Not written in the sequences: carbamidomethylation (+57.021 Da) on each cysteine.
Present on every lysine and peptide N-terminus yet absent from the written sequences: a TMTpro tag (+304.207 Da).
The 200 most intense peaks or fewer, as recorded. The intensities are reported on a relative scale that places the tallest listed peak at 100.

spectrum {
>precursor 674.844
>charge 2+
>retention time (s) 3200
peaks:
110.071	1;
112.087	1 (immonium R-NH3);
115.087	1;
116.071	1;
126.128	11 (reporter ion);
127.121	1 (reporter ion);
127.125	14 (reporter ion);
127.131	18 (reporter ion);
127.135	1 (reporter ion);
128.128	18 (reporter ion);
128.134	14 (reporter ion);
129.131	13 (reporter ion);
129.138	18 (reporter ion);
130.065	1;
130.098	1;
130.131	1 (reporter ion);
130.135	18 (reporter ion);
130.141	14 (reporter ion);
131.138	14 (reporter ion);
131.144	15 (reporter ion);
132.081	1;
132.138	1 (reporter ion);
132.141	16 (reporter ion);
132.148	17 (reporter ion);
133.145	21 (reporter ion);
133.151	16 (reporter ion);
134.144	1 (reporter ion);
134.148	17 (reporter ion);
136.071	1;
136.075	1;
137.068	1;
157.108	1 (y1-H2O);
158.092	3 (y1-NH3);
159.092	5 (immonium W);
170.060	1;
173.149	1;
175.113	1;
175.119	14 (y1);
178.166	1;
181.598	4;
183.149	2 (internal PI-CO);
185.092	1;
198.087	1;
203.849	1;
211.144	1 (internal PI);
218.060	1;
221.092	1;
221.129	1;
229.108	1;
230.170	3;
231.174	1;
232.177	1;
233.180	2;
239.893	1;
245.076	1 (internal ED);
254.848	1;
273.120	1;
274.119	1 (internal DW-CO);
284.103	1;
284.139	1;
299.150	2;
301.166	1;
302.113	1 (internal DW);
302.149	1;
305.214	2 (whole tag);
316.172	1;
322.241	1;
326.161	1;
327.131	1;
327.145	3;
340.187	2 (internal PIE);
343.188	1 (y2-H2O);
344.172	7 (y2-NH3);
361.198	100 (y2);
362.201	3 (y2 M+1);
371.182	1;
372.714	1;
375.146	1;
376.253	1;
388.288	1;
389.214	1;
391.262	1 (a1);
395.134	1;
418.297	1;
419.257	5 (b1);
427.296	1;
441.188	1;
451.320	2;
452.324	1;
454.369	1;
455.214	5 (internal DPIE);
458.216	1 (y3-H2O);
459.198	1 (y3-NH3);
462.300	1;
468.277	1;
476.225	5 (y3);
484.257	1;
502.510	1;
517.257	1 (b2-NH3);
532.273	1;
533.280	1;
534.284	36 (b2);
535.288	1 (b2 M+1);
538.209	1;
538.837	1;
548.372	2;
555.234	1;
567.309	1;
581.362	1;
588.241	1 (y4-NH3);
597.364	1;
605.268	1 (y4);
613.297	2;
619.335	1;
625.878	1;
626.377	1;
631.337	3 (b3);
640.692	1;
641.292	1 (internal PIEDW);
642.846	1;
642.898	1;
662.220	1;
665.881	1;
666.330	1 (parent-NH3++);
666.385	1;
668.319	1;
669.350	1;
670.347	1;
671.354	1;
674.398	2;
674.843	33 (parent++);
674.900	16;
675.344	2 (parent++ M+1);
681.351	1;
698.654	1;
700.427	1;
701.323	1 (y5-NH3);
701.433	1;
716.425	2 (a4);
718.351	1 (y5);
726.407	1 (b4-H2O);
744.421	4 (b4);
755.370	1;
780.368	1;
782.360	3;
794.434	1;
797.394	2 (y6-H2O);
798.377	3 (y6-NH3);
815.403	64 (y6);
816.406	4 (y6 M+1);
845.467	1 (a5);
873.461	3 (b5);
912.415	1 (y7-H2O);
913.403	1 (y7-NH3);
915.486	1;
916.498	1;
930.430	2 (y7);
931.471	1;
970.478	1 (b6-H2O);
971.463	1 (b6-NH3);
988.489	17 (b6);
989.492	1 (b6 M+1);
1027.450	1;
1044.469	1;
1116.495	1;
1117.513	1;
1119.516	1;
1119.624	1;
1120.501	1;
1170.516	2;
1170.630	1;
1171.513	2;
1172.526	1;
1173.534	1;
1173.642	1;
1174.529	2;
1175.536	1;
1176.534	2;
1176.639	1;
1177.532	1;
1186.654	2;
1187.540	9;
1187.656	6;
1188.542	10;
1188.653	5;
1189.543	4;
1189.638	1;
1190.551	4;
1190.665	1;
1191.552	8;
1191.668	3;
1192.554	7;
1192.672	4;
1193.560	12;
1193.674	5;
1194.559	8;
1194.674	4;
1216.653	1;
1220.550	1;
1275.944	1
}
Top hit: NDPIEDWR
Conf.: 99%
Alternatives: none in contention
Calculated monoisotopic mass: 1347.6744 Da
Matched intensity: 75%
Protein: Glucokinase regulatory protein (Gckr, Q91X44)
Neutral mass: 1347.673 Da

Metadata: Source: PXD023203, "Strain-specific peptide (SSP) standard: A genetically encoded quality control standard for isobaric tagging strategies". The sample is from Mus musculus. Conditions of this sample: material: liver; mixed channels: liver from 8 mouse strains (129S1/SvImJ, A/J, C57BL/6J, CAST/EiJ, NOD/ShiLtJ, NZO/HlLtJ, PWK/PhJ, WSB/EiJ). Proteolytic enzyme: trypsin. The measurements used Orbitrap Eclipse as the mass spectrometer and HCD for fragmentation.